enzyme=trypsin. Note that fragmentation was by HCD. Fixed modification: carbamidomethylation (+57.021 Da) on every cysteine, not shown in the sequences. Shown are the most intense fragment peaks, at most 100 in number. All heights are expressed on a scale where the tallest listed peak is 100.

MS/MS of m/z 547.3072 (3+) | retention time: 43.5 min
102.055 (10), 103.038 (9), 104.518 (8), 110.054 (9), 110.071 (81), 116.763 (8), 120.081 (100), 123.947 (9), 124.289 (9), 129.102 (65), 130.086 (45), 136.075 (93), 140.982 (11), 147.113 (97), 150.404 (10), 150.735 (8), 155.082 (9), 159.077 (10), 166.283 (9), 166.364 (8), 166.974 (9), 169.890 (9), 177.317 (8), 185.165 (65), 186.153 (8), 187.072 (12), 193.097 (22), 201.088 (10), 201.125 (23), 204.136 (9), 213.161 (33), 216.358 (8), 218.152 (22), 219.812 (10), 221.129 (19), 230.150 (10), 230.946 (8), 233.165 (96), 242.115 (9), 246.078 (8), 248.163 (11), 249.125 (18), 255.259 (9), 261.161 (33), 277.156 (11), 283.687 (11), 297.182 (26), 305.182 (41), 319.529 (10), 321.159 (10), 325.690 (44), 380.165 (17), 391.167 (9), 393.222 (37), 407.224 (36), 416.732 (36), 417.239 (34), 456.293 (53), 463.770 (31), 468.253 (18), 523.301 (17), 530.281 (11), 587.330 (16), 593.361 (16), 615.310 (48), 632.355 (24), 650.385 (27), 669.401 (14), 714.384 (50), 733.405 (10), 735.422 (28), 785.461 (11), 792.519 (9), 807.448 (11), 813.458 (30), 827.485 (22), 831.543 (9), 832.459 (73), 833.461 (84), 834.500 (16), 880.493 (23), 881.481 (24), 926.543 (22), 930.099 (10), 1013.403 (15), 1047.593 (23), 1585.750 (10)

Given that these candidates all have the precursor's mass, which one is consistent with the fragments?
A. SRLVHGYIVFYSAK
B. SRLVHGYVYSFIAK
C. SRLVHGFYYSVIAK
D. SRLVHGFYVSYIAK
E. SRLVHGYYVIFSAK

Candidate A: SRLVHGYIVFYSAK.

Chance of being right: 90%
Peaks accounted for: 110.071 is imm H, 120.081 is imm F, 129.102 is y1-H2O, 130.086 is y1-NH3, 136.075 is imm Y, 147.113 is y1, 159.077 is SA internal, 185.165 is LV-CO internal, 201.125 is y2-NH3, 213.161 is LV internal, 218.152 is y2, 277.156 is YI internal, 297.182 is b5²⁺, 305.182 is y3, 325.690 is b6²⁺, 407.224 is b7²⁺, 456.293 is b4, 463.770 is b8²⁺, 468.253 is y4, 593.361 is b5, 615.310 is y5, 632.355 is b6-H2O, 650.385 is b6, 714.384 is y6